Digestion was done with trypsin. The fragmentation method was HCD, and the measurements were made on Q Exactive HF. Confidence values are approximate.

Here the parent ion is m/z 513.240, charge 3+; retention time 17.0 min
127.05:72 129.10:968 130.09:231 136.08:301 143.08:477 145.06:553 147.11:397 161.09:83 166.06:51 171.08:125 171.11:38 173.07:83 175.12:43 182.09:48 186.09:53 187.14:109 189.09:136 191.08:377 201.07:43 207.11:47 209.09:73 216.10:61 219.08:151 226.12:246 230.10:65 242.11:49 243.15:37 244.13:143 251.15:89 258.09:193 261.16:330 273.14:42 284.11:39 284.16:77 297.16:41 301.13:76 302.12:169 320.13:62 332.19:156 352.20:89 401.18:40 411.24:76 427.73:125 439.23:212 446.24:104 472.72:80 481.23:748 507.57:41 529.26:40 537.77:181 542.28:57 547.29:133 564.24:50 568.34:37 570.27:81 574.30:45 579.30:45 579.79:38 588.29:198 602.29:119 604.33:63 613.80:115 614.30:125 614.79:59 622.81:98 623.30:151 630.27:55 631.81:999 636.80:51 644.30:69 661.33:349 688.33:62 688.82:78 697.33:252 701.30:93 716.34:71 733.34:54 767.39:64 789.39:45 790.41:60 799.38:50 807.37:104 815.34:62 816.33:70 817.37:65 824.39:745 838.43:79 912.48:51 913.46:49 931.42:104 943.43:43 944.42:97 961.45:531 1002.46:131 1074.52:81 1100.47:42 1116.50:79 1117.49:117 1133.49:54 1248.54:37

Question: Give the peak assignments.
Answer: y1 147.11; y2 261.16; y3 332.19; y4 446.24; y5 547.29; y6 661.33; y7 824.39; y8 961.45; y8²⁺ 481.23; y9 1074.52; y9²⁺ 537.77; y10²⁺ 588.29; y11²⁺ 631.81; y12²⁺ 697.33; b2 145.06; y1-H2O 129.10; y1-NH3 130.09; y2-H2O 243.15; y2-NH3 244.13; y6-NH3 644.30; y7-NH3 807.37; y8-H2O 943.43; y8-NH3 944.42; y8-NH3²⁺ 472.72; y9-NH3²⁺ 529.26; y10-NH3²⁺ 579.79; y11-H2O²⁺ 622.81; y11-NH3²⁺ 623.30; y12-H2O²⁺ 688.33; y12-NH3²⁺ 688.82; b2-H2O 127.05; b3-H2O 258.09; internal-ST-CO 161.09; internal-ST-H2O 171.08; internal-NA 186.09; internal-ST 189.09; internal-SM-CO 191.08; internal-SM-H2O 201.07; internal-NT 216.10; internal-SM 219.08; internal-IH 251.15; internal-HY-CO 273.14; internal-HY 301.13; internal-MST-H2O 302.12; internal-MST 320.13; internal-TIH 352.20; internal-NTNA 401.18; internal-STIH 439.23; imm(Y) 136.08

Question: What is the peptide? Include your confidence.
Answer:
1. GSMSTIHYNTNANK [confident]

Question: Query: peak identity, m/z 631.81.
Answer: The peak at m/z 631.81 belongs to y11²⁺, i.e. the last 11 residues (STIHYNTNANK), charge 2+.